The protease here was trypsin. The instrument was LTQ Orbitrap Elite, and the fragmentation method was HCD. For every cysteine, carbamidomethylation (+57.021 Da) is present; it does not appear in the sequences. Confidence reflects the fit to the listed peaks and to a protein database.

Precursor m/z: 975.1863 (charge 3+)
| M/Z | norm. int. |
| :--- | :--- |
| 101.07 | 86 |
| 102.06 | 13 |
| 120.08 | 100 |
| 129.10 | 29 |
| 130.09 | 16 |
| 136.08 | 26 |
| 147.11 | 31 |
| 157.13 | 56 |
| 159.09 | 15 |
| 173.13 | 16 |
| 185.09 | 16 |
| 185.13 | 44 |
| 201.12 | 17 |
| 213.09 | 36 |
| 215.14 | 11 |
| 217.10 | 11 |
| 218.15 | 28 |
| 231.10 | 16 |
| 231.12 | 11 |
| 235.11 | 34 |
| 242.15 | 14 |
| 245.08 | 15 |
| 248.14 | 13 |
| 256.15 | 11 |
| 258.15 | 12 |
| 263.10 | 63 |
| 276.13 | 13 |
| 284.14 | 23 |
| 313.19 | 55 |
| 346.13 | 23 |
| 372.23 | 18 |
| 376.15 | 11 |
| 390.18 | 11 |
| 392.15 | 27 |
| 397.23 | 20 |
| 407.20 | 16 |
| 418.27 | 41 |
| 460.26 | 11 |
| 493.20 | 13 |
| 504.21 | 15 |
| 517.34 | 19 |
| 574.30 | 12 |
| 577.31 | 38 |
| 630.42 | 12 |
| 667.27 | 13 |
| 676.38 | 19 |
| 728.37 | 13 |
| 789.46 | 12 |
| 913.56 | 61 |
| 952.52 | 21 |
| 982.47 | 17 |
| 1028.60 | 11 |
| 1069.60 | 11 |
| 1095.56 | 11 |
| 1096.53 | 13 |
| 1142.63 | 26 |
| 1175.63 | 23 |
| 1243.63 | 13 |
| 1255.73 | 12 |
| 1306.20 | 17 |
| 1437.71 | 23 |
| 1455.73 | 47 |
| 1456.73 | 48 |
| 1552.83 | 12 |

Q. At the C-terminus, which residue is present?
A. Lysine, i.e. K.

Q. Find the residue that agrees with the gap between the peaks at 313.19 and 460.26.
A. Measured gap 147.07 versus residue mass 147.07: a match to phenylalanine (F).

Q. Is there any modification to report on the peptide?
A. None.

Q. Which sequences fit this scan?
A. ALQFNPDNRPTATELLNDPWLVSIAK
Estimated confidence: almost certain

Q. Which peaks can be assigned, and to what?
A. 101.07 imm Q, 102.06 imm E, 120.08 imm F, 129.10 y1-H2O, 130.09 y1-NH3, 147.11 y1, 157.13 a2, 159.09 imm W, 185.09 internal-PD-CO, 185.13 b2, 201.12 y2-NH3, 213.09 internal-PD, 218.15 y2, 242.15 internal-LQ, 256.15 internal-PW-CO, 284.14 internal-PW, 313.19 b3, 390.18 internal-QFN, 397.23 internal-PWL, 418.27 y4, 460.26 b4, 517.34 y5, 574.30 b5, 630.42 y6, 913.56 y8, 1028.60 y9, 1069.60 y19^2, 1142.63 y10, 1175.63 y21^2, 1255.73 y11, 1306.20 y23^2

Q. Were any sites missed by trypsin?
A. Count: 0.

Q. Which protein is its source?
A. calcium/calmodulin-dependent protein kinase (CMK2, Q59XV1), residues 273 to 298.

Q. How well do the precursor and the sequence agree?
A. The error is +4.5 ppm, given a calculated m/z of 975.1819.